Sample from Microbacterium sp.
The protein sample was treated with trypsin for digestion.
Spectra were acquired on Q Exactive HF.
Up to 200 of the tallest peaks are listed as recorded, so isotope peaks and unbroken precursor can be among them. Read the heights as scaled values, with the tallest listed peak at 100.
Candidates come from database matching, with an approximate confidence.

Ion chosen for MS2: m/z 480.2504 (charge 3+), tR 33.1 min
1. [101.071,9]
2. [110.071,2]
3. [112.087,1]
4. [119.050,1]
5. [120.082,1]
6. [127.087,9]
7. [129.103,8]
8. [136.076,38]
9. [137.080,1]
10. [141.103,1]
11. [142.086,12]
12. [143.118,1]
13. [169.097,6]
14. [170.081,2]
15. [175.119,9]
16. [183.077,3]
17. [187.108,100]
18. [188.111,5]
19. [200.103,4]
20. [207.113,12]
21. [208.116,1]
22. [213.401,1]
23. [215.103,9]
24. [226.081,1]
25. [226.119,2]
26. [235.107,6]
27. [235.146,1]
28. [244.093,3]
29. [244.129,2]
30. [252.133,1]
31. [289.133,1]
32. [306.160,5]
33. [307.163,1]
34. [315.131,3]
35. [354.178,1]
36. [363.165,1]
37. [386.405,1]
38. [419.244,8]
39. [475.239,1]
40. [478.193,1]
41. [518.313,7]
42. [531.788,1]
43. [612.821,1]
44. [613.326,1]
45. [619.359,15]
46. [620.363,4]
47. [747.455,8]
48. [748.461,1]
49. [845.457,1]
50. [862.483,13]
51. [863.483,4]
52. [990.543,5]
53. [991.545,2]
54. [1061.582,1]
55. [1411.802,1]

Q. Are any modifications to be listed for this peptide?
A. No.

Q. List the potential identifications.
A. DVYAQDKTVIMR
Match confidence: 99%

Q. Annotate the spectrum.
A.
- a2+, 187.11
- imm. Y, 136.08
- y5+, 619.36
- y7+, 862.48
- int(YA-CO), 207.11
- b2+, 215.10
- y1+, 175.12
- imm. Q, 101.07
- y6+, 747.46
- y3+, 419.24
- y4+, 518.31
- int(YA), 235.11
- y2+, 306.16
- y8+, 990.54
- a2+ isotope, 188.11
- int(AQ), 200.10
- y7+ isotope, 863.48
- y5+ isotope, 620.36
- int(QD), 244.09
- int(AQD), 315.13
- int(DK), 244.13
- y8+ isotope, 991.55
- imm. Y isotope, 137.08
- y2-NH3+, 289.13
- int(YAQ), 363.17
- int(YAQD), 478.19
- y9+, 1061.58
- y6+ isotope, 748.46
- y10++, 612.82
- int(YA-CO) isotope, 208.12
- y7-NH3+, 845.46
- y10++ isotope, 613.33
- y2+ isotope, 307.16
- imm. R-NH3, 112.09

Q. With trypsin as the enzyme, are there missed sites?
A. Cleavage was missed after K7, for a total of 1.

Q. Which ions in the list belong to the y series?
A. y1, y2, y3, y4, y5, y6, y7, y8, y9 and y10.